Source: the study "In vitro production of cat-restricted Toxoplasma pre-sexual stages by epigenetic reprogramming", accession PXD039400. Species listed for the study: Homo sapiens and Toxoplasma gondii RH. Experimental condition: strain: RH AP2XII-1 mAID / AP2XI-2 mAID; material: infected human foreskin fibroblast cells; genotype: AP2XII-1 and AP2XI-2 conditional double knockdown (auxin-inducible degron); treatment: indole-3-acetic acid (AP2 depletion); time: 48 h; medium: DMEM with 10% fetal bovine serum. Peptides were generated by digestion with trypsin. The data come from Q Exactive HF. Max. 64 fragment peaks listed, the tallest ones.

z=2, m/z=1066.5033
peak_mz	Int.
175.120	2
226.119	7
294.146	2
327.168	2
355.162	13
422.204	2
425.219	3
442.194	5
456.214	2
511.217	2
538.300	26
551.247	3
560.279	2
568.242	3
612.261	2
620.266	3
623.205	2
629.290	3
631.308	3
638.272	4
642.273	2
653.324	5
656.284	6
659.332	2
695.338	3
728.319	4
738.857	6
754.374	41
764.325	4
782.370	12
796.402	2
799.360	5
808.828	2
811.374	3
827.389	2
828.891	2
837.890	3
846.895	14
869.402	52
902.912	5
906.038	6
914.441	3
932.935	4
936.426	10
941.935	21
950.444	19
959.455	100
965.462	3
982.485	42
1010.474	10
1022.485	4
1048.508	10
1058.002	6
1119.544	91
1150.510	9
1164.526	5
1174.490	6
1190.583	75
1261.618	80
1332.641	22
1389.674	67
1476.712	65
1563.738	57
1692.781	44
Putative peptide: [+42.0106]-ATPQESSGAAAHIDTDLYSR
Confidence in the match: 0.99
Modifications: acetylation on the N-terminus | Molecular formula: C89H138N26O35 | Monoisotopic mass: 2130.9818 Da | Precursor mass error: +4.8 ppm | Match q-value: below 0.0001 | Precursor neutral mass: 2130.992 Da | Order taken from the database: A1-T2, P3-Q4, Y18-S19
Annotation: 175.120 [y1], 226.119 [internal PQ], 294.146 [b3-H2O], 327.168 [internal TPQ], 355.162 [internal PQE], 422.204 [b4-H2O], 425.219 [y3], 442.194 [internal PQES], 538.300 [y4], 551.247 [b5-H2O], 631.308 [y11²⁺], 638.272 [b6-H2O], 653.324 [y5], 656.284 [b6], 695.338 [y13²⁺], 738.857 [y14²⁺], 754.374 [y6], 782.370 [y15²⁺], 837.890 [y16-H2O²⁺], 846.895 [y16²⁺], 869.402 [y7], 950.444 [y18-H2O²⁺], 959.455 [y18²⁺], 965.462 [y8-NH3], 982.485 [y8], 1119.544 [y9], 1150.510 [b12], 1190.583 [y10], 1261.618 [y11], 1332.641 [y12], 1389.674 [y13], 1476.712 [y14], 1563.738 [y15], 1692.781 [y16]